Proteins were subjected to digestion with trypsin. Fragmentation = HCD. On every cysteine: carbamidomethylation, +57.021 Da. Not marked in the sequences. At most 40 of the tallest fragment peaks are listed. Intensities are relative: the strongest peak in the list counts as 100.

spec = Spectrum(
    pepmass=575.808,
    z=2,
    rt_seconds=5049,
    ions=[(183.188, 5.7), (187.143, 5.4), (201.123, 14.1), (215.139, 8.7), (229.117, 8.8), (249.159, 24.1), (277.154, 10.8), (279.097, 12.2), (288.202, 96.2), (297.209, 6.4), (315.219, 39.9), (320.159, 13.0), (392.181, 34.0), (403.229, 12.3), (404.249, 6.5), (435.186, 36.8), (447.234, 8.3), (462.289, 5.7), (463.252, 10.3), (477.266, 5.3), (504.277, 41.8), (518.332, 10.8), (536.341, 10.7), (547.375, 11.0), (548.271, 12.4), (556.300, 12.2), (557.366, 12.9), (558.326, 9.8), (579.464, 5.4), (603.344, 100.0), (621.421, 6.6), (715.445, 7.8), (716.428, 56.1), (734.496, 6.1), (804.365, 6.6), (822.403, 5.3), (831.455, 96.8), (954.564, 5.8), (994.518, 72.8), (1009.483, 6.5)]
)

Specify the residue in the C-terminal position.
It is arginine (R).

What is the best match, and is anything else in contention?
[Carbamyl]-LYDIVTDLR (0.99)

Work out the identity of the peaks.
603.34,y5
831.46,y7
288.20,y2
994.52,y8
716.43,y6
504.28,y4
435.19,b3
392.18,internal YDI
201.12,internal VT
320.16,b2
548.27,b4
403.23,y3
279.10,internal YD
229.12,internal DI

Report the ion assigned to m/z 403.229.
The peak at m/z 403.229 comes from y3, that is, the last 3 residues (DLR), charge 1+.

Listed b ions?
b2, b3 and b4.

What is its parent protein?
D-2-hydroxyglutarate dehydrogenase, mitochondrial (D2HGDH, Q8N465), residues 411 to 419.

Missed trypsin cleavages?
None present.